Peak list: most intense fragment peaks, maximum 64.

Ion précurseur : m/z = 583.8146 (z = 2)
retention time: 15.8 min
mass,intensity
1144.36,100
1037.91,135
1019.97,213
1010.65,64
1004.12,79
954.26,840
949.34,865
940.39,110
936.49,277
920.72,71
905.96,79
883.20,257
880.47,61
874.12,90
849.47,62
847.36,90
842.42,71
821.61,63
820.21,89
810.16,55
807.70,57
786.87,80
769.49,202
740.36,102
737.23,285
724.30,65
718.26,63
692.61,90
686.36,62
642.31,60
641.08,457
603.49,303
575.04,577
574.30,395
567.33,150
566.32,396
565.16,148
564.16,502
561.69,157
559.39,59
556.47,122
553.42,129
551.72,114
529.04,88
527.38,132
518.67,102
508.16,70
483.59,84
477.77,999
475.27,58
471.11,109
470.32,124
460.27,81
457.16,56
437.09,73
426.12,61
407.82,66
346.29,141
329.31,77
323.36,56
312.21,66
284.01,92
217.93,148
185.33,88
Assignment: LVANKYMEAK
Confidence: very high, 99%
PTMs: none
Molecular formula: C52H87N13O15S
Monoisotopic mass: 1165.6165 Da
Source protein: NADH:ubiquinone reductase (non-electrogenic) (C8U37_11119, A0A2T5IJB6)
Protein's organism: Trichococcus patagoniensis
Precursor neutral mass: 1165.615 Da
Matched peaks: {"217.93": "y2 +AK", "641.08": "y5 +YME", "883.20": "y7 +NK", "954.26": "y8 +A", "477.77": "y8++", "527.38": "y9++ +V", "284.01": "b3 +LVA", "820.21": "b7", "949.34": "b8 +E", "508.16": "b5-H2O", "575.04": "p-H2O++"}

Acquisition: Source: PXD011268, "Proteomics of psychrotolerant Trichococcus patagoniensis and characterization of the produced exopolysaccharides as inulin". Sample source (organism): Trichococcus patagoniensis. Recorded for this sample: strain: DSM 18806T; material: cells; treatment: growth at 0 °C; extract: French press lysate, in-gel tryptic digest; fraction: gel slice b. The enzyme used for digestion was trypsin. The instrument was LTQ Orbitrap, and the fragmentation method was CID. Fragments were measured at unit resolution, so match them within 0.5 m/z.